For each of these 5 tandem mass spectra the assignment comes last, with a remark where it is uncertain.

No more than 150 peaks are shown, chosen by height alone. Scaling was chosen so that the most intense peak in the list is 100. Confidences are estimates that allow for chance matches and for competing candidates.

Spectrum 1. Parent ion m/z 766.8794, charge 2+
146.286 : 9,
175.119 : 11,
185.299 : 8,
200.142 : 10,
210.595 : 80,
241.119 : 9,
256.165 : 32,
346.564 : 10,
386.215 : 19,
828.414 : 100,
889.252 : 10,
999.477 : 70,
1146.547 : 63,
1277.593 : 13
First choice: VGVMFGNPE(me)TTPGGR
Confidence in the match: 0.35
Fragment annotation:
175.119 y(1)
386.215 y(4)
828.414 y(8)
999.477 y(10)
1146.547 y(11)
1277.593 y(12)
256.165 b(3)
241.119 internal-PE(me)

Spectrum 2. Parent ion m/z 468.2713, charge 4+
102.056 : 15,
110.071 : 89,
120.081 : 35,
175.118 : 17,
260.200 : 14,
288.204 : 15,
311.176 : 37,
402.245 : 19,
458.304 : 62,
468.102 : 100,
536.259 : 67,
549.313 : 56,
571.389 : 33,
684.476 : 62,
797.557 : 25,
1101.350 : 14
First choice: unassigned

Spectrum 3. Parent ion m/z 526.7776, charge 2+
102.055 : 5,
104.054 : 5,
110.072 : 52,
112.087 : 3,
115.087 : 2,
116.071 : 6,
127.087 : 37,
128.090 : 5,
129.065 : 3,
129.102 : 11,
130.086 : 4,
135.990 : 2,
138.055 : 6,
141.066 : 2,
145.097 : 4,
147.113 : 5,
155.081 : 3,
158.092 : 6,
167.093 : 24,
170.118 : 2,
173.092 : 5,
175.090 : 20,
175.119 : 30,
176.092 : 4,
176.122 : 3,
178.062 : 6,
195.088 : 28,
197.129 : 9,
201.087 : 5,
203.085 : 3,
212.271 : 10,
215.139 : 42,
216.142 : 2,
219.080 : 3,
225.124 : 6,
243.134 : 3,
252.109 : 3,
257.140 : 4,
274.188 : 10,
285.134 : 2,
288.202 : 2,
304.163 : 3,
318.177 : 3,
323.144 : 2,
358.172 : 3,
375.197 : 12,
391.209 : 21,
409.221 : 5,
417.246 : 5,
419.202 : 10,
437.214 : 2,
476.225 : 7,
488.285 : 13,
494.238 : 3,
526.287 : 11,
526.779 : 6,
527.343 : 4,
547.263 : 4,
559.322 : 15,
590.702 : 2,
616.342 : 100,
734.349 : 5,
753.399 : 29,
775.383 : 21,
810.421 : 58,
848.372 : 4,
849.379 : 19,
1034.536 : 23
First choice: EIGHGALGE(me)R
Confidence in the match: 0.90
Formula: C44H73N15O15
Monoisotopic mass: 1051.5411 Da
Cleavages seen: 8 of 9
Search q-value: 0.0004
Order not shown by the fragments: E1-I2
Fragment annotation:
175.119 y(1)
318.177 y(2)
375.197 y(3)
488.285 y(4)
559.322 y(5)
616.342 y(6)
753.399 y(7)
810.421 y(8)
243.134 b(2)
437.214 b(4)
494.238 b(5)
158.092 y(1)-NH3
358.172 y(3)-NH3
225.124 b(2)-H2O
419.202 b(4)-H2O
476.225 b(5)-H2O
547.263 b(6)-H2O
102.055 a(1)
215.139 a(2)
409.221 a(4)
526.779 parent²⁺
129.065 internal-GA
167.093 internal-GH-CO
173.092 internal-GE(me)-CO
195.088 internal-GH
201.087 internal-GE(me)
252.109 internal-GHG
323.144 internal-GHGA
110.072 immonium H
112.087 immonium R-NH3
176.122 y(1) 13C
216.142 a(2) 13C

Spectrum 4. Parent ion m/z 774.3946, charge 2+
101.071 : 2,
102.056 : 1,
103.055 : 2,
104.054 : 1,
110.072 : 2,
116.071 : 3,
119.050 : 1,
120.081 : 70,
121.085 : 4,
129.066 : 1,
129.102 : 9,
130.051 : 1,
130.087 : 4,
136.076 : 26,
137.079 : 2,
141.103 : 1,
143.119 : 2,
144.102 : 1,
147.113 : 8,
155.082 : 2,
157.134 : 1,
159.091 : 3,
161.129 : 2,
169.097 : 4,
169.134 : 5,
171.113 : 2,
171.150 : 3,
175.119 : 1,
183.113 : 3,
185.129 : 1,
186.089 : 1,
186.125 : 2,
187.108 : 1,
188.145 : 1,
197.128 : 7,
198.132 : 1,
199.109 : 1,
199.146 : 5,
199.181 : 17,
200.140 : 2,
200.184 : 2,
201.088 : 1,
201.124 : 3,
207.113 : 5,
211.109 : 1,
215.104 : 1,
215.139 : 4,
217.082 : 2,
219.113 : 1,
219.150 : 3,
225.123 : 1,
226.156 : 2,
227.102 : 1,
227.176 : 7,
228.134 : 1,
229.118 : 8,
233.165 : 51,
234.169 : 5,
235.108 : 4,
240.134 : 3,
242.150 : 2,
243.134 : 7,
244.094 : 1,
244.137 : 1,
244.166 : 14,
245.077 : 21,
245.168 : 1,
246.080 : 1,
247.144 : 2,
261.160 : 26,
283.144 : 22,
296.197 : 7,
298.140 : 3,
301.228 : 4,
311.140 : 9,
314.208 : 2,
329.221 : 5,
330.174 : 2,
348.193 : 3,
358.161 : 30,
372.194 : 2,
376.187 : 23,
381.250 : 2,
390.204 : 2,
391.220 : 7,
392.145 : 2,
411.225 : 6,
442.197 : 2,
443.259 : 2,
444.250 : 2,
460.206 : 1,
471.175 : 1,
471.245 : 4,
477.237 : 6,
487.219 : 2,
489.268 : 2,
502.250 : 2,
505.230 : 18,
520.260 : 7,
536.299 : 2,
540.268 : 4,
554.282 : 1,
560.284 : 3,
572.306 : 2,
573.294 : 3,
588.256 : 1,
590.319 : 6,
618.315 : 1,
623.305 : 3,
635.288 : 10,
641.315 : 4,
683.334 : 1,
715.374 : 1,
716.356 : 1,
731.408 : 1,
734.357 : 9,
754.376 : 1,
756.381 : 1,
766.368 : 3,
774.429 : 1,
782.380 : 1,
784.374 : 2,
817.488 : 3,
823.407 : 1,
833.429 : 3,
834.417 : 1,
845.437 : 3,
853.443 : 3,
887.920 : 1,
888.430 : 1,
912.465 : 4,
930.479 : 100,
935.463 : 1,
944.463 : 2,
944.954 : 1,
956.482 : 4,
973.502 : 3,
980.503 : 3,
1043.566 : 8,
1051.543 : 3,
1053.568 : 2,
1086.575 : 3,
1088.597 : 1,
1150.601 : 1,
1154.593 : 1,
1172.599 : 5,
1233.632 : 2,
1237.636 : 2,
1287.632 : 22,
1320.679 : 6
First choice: FLDELPVVDETE(me)K
Confidence in the match: 0.85
Formula: C70H110N14O25
Monoisotopic mass: 1546.7767 Da
Cleavages seen: 10 of 12
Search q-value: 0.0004
Order not shown by the fragments: F1-L2, T11-E12
Fragment annotation:
147.113 y(1)
391.220 y(3)
520.260 y(4)
635.288 y(5)
734.357 y(6)
833.429 y(7)
930.479 y(8)
1043.566 y(9)
1172.599 y(10)
1287.632 y(11)
261.160 b(2)
376.187 b(3)
505.230 b(4)
618.315 b(5)
129.102 y(1)-H2O
130.087 y(1)-NH3
502.250 y(4)-H2O
912.465 y(8)-H2O
1154.593 y(10)-H2O
487.219 b(4)-H2O
233.165 a(2)
348.193 a(3)
477.237 a(4)
590.319 a(5)
169.134 internal-PV-CO
171.150 internal-VV-CO
187.108 internal-VD-CO
197.128 internal-PV
199.146 internal-VV
201.124 internal-LD-CO
215.104 internal-VD
215.139 internal-EL-CO
217.082 internal-DE-CO
225.123 internal-EL-H2O
229.118 internal-LD
243.134 internal-EL
245.077 internal-DE
296.197 internal-PVV
358.161 internal-LDE
411.225 internal-PVVD
471.245 internal-LDEL
540.268 internal-PVVDE
641.315 internal-PVVDET
102.056 immonium E
120.081 immonium F
121.085 immonium F 13C
198.132 internal-PV 13C
234.169 a(2) 13C
244.137 internal-EL 13C
246.080 internal-DE 13C

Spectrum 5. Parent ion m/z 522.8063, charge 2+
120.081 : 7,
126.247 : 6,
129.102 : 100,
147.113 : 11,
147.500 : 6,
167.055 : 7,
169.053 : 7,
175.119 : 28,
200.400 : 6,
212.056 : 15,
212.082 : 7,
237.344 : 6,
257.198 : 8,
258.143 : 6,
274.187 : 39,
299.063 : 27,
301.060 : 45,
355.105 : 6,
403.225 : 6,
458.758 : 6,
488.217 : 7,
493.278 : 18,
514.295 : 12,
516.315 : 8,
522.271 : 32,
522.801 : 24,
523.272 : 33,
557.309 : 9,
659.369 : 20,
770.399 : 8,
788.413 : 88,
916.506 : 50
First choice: KKEE(me)IEVR
Confidence in the match: 0.85
Formula: C45H81N13O15
Monoisotopic mass: 1043.5975 Da
Cleavages seen: 7 of 7
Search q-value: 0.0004
Order not shown by the fragments: none
Fragment annotation:
175.119 y(1)
274.187 y(2)
403.225 y(3)
516.315 y(4)
659.369 y(5)
788.413 y(6)
916.506 y(7)
458.758 y(7)²⁺
257.198 b(2)
770.399 y(6)-H2O
514.295 parent-NH3²⁺
258.143 internal-KE

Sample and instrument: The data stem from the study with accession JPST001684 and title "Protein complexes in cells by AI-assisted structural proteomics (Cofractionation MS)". Sample origin: Bacillus subtilis subsp. subtilis str. 168. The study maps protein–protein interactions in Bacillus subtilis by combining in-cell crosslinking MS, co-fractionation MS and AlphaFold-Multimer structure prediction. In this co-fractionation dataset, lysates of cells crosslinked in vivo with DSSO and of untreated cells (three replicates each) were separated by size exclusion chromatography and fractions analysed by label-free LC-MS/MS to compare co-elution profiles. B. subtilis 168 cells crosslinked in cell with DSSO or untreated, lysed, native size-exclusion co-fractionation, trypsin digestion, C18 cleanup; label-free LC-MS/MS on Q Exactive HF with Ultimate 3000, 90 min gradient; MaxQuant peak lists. Protease for the digest: trypsin.